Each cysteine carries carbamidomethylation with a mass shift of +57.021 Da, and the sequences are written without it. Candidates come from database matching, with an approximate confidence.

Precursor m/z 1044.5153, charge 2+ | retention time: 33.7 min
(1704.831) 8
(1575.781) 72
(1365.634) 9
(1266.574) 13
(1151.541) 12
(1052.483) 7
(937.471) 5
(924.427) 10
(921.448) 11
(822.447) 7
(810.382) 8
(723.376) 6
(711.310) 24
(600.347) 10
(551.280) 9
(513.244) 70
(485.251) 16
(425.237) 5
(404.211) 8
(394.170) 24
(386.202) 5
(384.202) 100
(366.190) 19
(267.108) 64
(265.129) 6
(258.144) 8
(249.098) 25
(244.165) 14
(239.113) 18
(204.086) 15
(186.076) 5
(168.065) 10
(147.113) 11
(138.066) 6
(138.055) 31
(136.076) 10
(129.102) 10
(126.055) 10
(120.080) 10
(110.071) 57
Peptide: FVHEPLVDVQNVCFQEK, probability 99%
Modifications: only the fixed ones | Elemental formula: C94H142N24O28S | Calculated monoisotopic mass: 2087.0146 Da | Mass error: +0.7 ppm | Backbone bonds with an ion: 13 of 16 | Protein: Ribonuclease pancreatic (RNASE1, P07998) | Position in protein: 74-90 | Protein's organism: Homo sapiens | Observed mass: 2087.016 Da | Order not shown by the fragments: F1-V2, P5-L6, Q15-E16
Annotated peaks: 384.202 [b3] | 1575.781 [y13] | 513.244 [b4] | 267.108 [internal HE] | 110.071 [H immonium] | 249.098 [internal HE-H2O] | 711.310 [y5] | 366.190 [b3-H2O] | 239.113 [internal HE-CO] | 485.251 [a4] | 1266.574 [y10] | 1151.541 [y9] | 147.113 [y1] | 921.448 [y15^2] | 129.102 [y1-H2O] | 120.080 [F immonium] | 924.427 [y7] | 551.280 [y4] | 1365.634 [y11] | 810.382 [y6] | 404.211 [y3] | 258.144 [y2-H2O] | 1704.831 [y14] | 822.447 [b7] | 1052.483 [y8] | 723.376 [b6] | 425.237 [internal PLVD] | 386.202 [y3-H2O] | 937.471 [b8]

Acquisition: The sample was prepared from Homo sapiens. Sample details: material: urine; clinical group: healthy; extract: protein fraction (ultrafiltration retentate, digested); fraction: fraction 6; method: LC-MS/MS, Q Exactive. Fragmentation was done with HCD.